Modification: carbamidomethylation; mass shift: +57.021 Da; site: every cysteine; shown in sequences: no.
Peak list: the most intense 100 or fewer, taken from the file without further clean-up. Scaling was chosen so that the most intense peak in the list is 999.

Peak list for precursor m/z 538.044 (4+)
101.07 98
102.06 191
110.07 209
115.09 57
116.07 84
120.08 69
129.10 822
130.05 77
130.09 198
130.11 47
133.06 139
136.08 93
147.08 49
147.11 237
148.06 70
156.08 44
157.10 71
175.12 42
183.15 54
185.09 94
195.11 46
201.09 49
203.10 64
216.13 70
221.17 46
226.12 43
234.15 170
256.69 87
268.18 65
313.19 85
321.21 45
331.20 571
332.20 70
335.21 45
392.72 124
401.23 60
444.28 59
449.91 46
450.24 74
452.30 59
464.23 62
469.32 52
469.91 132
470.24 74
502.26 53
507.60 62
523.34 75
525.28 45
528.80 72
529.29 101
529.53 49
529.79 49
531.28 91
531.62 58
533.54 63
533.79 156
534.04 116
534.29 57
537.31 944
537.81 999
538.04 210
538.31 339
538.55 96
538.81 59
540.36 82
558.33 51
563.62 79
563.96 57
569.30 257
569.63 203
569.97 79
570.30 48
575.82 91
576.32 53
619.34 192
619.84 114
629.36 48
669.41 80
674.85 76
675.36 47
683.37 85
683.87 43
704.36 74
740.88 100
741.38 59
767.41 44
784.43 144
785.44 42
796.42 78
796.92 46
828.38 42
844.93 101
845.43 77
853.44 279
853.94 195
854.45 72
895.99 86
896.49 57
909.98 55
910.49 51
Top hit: KRIAAEDQSHRDLANLPSK
Probability: 99%
Modified residues: none | Chemical formula: C90H153N31O30 | Theoretical neutral mass: 2148.1400 Da | Share of listed intensity explained: 62% | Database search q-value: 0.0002 | Measured neutral mass: 2148.147 Da | Residues whose order the peaks leave open: K1-A4, H10-D12
Fragment assignments: 101.07 = Q immonium, 102.06 = E immonium, 110.07 = H immonium, 129.10 = y1-H2O, 130.09 = y1-NH3, 130.11 = y1-H2O M+1, 147.11 = y1, 157.10 = y3-H2O++, 185.09 = PS internal, 201.09 = AE internal, 216.13 = y2-H2O, 234.15 = y2, 268.18 = b2-NH3, 313.19 = y3-H2O, 331.20 = y3, 332.20 = y3 M+1, 335.21 = b6++, 392.72 = b7++, 444.28 = y4, 452.30 = b4-NH3, 469.32 = b4, 469.91 = b12+++, 470.24 = b12+++ M+1, 507.60 = b13+++, 523.34 = b5-NH3, 531.28 = b14+++, 531.62 = b14+++ M+1, 533.54 = p-H2O++++, 533.79 = p-NH3++++, 534.04 = p-NH3++++ M+1, 534.29 = p-NH3++++ M+2, 538.04 = p++++, 540.36 = b5, 558.33 = y5, 569.30 = b15+++, 569.63 = b15+++ M+1, 569.97 = b15+++ M+2, 570.30 = b15+++ M+3, 575.82 = y10++, 576.32 = y10++ M+1, 619.34 = y11++, 619.84 = y11++ M+1, 629.36 = y6, 669.41 = b6, 674.85 = y12-NH3++, 675.36 = y12-NH3++ M+1, 683.37 = y12++, 683.87 = y12++ M+1, 704.36 = b12++, 740.88 = y13++, 741.38 = y13++ M+1, 767.41 = b7-NH3, 784.43 = b7, 785.44 = b7 M+1, 796.42 = b14++, 796.92 = b14++ M+1, 844.93 = b15-NH3++, 845.43 = b15-NH3++ M+1, 853.44 = b15++, 853.94 = b15++ M+1, 854.45 = b15++ M+2, 909.98 = b16++, 910.49 = b16++ M+1

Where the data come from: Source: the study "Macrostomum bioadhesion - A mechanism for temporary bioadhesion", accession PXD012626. The analysed material came from Macrostomum lignano. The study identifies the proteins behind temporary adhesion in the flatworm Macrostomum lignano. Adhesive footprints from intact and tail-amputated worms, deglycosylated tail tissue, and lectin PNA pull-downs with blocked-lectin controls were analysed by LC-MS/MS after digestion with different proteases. Experimental condition: strain: DV1; material: tail tissue; extract: deglycosylated. Cleavage enzyme: Lys-N. MS instrument: Q Exactive | fragmentation: HCD.